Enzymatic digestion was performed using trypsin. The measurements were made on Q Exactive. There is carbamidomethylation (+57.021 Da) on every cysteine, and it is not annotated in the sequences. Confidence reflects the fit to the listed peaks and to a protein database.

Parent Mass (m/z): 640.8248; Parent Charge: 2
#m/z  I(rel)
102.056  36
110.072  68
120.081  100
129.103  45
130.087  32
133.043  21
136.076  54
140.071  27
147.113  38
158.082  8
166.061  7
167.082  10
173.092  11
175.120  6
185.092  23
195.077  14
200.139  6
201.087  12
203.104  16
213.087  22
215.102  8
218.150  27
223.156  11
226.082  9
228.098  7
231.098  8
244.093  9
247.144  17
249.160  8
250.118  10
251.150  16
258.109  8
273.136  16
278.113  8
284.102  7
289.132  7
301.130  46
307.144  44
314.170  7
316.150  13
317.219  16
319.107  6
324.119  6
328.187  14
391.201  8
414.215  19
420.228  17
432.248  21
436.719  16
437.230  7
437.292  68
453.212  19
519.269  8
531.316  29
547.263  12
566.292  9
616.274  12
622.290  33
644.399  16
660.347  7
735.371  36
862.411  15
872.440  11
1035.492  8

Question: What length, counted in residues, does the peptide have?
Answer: The peptide is 11 residues long.

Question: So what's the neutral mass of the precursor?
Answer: In daltons, 1279.635, from (m/z − 1.00728) × 2.

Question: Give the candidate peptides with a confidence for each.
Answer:
1. ETENYIVDVAK, probability 99%

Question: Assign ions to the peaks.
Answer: 136.076 imm. Y | 129.103 y1-H2O | 147.113 y1 | 102.056 a1 | 130.087 y1-NH3 | 531.316 y5 | 218.150 y2 | 213.087 b2-H2O | 432.248 y4 | 644.399 y6 | 317.219 y3 | 203.104 a2 | 328.187 internal IVD | 231.098 b2 | 391.201 internal NYI | 314.170 internal VDV | 200.139 y2-H2O

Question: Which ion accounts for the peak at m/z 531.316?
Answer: m/z 531.316 is labelled y5, which refers to the last 5 residues (VDVAK), charge 1+.

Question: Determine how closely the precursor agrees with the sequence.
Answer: That is an error of +4.3 ppm, since the calculated m/z is 640.8221.